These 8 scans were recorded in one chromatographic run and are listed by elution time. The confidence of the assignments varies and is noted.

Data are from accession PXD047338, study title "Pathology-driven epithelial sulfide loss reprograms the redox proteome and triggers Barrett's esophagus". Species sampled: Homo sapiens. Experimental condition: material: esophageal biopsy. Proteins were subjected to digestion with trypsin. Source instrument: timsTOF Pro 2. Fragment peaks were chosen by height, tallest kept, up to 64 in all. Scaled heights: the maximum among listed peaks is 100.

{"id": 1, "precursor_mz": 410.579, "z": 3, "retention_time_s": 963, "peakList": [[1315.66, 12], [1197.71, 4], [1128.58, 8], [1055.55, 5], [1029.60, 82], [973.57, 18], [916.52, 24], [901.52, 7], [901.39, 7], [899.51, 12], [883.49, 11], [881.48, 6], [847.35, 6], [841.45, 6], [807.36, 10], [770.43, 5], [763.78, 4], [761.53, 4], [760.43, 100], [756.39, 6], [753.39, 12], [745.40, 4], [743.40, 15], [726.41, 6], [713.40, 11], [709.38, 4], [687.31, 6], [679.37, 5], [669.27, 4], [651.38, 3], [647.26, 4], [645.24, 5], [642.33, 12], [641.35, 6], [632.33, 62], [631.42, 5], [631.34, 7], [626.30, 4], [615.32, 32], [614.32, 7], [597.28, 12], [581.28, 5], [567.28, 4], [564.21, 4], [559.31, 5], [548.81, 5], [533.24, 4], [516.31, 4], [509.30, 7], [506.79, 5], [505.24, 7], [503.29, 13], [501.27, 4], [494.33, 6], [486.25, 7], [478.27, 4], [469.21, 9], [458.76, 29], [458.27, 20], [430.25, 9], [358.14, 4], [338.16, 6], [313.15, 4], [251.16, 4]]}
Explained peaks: {"503.29": "y4", "632.33": "y5", "760.43": "y6", "430.25": "y7(2+)", "916.52": "y8", "458.76": "y8(2+)", "1029.60": "y9", "614.32": "y5-H2O", "743.40": "y6-NH3", "506.79": "y9-NH3(2+)", "358.14": "internal ENN"}
Proposed sequence: SLLGVKENNKK (prob. 0.99)
Calculated mass: 1228.7139 Da

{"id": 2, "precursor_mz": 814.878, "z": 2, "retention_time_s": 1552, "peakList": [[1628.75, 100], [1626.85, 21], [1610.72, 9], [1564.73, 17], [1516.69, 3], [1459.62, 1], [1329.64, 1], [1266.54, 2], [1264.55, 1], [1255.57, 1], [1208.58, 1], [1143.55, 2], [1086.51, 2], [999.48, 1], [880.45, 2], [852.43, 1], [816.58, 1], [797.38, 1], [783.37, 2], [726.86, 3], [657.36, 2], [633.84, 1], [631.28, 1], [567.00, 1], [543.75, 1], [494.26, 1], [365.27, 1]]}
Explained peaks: {"494.26": "y4", "852.43": "y7", "999.48": "y8", "1086.51": "y9", "543.75": "y9(2+)", "1143.55": "y10", "1264.55": "b12", "1208.58": "y11-CH4SO", "1255.57": "y11-NH3", "1628.75": "p"}
Proposed sequence: LGEGEGSM(+15.99)TKEEFAK (prob. 0.90)
Calculated mass: 1627.7400 Da

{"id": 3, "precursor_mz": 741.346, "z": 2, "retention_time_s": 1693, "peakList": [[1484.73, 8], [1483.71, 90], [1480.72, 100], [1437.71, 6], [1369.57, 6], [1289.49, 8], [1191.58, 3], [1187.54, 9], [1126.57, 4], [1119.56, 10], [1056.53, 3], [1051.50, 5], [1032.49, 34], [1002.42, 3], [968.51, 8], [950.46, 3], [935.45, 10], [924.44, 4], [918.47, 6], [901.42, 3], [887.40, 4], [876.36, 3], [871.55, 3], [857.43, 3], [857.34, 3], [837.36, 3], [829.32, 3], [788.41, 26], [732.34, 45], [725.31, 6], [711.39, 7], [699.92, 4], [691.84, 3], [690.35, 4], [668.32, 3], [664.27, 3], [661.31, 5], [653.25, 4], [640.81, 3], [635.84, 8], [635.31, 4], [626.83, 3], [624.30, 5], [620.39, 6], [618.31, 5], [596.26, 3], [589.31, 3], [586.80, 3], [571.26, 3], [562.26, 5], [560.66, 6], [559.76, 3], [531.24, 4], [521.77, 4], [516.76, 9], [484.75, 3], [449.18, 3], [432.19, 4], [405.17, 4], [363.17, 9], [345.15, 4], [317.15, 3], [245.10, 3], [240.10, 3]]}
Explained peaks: {"788.41": "y7", "935.45": "y8", "1032.49": "y9", "516.76": "y9(2+)", "1119.56": "y10", "363.17": "b3", "968.51": "y9-CH4SO", "484.75": "y9-CH4SO(2+)", "1126.57": "y11-CH4SO", "668.32": "y12-H2O(2+)", "345.15": "b3-H2O", "432.19": "b4-H2O", "1002.42": "b9-H2O", "732.34": "p-H2O(2+)"}
Proposed sequence: QYASPM(+15.99)PTQTDVK (prob. 0.90)
Calculated mass: 1480.6868 Da

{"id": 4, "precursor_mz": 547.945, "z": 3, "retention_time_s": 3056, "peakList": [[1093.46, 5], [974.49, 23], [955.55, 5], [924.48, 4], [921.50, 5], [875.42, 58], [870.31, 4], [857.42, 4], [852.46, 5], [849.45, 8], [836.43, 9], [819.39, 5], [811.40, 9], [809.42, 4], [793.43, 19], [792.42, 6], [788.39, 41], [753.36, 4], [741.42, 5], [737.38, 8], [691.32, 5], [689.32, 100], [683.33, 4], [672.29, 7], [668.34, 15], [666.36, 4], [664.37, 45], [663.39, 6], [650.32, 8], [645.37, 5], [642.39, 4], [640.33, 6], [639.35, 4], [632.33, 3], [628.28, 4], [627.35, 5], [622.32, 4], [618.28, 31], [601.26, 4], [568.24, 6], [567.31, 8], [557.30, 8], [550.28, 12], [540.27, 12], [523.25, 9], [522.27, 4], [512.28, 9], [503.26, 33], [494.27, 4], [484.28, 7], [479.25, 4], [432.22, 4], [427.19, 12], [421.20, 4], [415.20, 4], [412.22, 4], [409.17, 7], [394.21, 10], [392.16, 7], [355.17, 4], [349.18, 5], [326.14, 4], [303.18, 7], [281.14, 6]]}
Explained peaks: {"303.18": "y2", "432.22": "y3", "503.26": "y4", "618.28": "y5", "689.32": "y6", "974.49": "y9", "668.34": "b6", "601.26": "y5-NH3", "672.29": "y6-NH3", "522.27": "b5-NH3", "650.32": "b6-H2O"}
Proposed sequence: (-17.03)-QRASLETAIADAEQR (prob. 0.90)
Calculated mass: 1640.8118 Da
Looks chimeric with: LGLM(+15.99)PPPEPK, charge 2, m/z 547.80; its peaks: y5 567.31, y6 664.37, y7 811.40, y8 924.48

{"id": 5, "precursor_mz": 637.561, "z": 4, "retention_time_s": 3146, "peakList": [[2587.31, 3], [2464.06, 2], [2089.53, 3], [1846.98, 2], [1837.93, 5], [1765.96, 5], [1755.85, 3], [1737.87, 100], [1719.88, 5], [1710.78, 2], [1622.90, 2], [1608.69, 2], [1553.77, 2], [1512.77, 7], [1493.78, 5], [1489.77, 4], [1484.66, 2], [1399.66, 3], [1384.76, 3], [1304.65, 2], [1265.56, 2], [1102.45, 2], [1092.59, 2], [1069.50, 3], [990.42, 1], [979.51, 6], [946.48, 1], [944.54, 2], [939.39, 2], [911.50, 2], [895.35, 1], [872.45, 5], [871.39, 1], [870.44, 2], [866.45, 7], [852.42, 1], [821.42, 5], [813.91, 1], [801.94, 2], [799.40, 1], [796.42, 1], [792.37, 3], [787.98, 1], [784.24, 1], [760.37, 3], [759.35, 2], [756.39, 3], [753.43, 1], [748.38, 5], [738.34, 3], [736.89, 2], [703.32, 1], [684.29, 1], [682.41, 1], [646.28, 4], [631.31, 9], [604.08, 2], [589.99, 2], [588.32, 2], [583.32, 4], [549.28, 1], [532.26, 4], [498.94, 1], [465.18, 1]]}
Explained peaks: {"583.32": "y5", "753.43": "y7", "911.50": "y9", "1493.78": "y15", "1755.85": "y17", "532.26": "b4", "792.37": "b6", "939.39": "b7"}
Proposed sequence: IRDM(+15.99)PYM(+15.99)DPSGNNLGTAVVTAHR (prob. 0.90)
Calculated mass: 2546.2006 Da

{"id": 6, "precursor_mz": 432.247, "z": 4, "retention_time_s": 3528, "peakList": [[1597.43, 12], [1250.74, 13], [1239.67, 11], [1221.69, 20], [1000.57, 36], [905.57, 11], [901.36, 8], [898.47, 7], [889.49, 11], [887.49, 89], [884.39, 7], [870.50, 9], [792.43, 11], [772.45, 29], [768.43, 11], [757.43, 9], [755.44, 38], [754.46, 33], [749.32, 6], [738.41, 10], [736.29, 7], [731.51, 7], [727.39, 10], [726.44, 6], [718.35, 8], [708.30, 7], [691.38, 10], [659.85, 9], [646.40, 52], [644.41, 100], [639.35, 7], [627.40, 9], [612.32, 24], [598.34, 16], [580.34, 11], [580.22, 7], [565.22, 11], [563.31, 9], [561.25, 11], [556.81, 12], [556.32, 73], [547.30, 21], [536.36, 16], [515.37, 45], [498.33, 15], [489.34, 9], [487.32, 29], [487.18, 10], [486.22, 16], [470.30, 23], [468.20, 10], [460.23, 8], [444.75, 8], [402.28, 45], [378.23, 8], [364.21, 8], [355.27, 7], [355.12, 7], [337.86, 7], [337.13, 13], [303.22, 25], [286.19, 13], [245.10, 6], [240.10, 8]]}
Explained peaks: {"402.28": "y3", "515.37": "y4", "644.41": "y5", "772.45": "y6", "887.49": "y7", "1000.57": "y8", "355.27": "b3", "470.30": "b4", "598.34": "b5", "286.19": "y2-NH3", "498.33": "y4-NH3", "754.46": "y6-H2O", "755.44": "y6-NH3", "378.23": "y6-NH3(2+)", "1239.67": "y10-NH3", "580.34": "b5-H2O", "486.22": "internal LDQE"}
Proposed sequence: KLLDQQLDQELVKR (prob. 0.99)
Calculated mass: 1724.9785 Da

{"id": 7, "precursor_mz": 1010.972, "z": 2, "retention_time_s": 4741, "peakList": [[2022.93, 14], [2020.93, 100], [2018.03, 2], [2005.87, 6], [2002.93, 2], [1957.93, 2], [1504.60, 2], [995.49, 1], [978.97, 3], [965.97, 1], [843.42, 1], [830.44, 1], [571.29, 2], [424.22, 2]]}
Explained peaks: {"424.22": "y3", "571.29": "y4", "830.44": "b7", "978.97": "p-CH4SO(2+)", "2020.93": "p"}
Proposed sequence: M(+15.99)KVVENLQDDFDFNYK (prob. 0.60); alternatively anything else (prob. 0.40)

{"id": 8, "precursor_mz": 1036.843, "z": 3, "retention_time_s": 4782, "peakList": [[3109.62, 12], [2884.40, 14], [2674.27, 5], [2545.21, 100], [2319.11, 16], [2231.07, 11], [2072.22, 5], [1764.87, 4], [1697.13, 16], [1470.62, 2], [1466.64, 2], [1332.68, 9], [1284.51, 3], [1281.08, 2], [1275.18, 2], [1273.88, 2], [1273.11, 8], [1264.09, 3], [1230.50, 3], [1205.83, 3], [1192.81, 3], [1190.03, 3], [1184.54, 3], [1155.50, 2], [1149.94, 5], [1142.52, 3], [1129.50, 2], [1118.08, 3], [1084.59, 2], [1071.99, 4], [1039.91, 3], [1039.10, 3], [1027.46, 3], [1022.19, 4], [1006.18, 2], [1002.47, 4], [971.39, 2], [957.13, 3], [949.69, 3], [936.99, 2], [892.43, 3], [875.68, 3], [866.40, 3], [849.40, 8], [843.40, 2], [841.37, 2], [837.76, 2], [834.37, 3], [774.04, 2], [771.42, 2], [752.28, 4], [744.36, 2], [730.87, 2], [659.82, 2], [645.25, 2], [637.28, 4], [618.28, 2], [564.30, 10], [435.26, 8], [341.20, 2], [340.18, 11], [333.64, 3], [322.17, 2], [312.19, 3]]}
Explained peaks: {"834.37": "y8", "2319.11": "y23", "2545.21": "y25", "1273.11": "y25(2+)", "2674.27": "y26", "2884.40": "y28", "322.17": "b3", "435.26": "b4", "564.30": "b5", "1264.09": "y25-H2O(2+)", "340.18": "internal PLE"}
Proposed sequence: (-17.03)-QLPLEPESPSGQVGPRPAPPQEESPSSEAK (prob. 0.60); alternatively anything else (prob. 0.40)